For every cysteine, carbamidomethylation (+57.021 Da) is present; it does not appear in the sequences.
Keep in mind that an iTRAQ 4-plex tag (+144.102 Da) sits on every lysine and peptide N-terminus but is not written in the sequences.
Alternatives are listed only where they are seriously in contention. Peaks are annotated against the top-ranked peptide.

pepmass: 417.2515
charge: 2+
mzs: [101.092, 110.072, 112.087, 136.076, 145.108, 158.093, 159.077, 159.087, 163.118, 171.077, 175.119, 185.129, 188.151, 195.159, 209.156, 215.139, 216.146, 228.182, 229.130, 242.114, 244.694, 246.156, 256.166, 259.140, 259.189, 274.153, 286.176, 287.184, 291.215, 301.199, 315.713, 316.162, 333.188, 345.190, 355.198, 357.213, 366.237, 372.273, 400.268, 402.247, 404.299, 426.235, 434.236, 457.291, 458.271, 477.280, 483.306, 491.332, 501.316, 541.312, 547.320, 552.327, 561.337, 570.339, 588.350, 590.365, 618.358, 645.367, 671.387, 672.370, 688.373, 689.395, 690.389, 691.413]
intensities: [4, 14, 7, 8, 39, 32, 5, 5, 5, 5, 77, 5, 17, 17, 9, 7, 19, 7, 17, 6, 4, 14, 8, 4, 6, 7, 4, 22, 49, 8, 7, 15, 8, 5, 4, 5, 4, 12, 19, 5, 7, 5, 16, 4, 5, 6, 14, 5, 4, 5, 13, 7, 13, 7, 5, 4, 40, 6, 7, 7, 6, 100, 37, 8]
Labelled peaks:
175.119  y1
246.156  y2
333.188  y3
434.236  y4
547.320  y5
618.358  y6
216.146  b1
287.184  b2
400.268  b3
501.316  b4
588.350  b5
158.093  y1-17
229.130  y2-17
316.162  y3-17
483.306  b4-18
570.339  b5-18
188.151  a1
259.189  a2
372.273  a3
159.077  SA internal
185.129  AL internal
215.139  LT internal
286.176  ALT internal
112.087  Imm-R-17
145.108  intact tag
Suggested sequence: AALTSAR
P(correct): 99%
Elemental formula: C32[13C]3H64N11[15N]O11 | Theoretical neutral mass: 832.4889 Da | Mass error: -0.5 ppm | Cleavages seen: 6 of 6 | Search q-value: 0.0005 | Residues the ladder does not order: none

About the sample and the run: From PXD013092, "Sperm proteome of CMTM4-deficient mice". The sample was sourced from Mus musculus. Sample details: material: sperm; itraq mix: Cmtm4 knockout and wild type. The digestion used trypsin. Run on Q Exactive.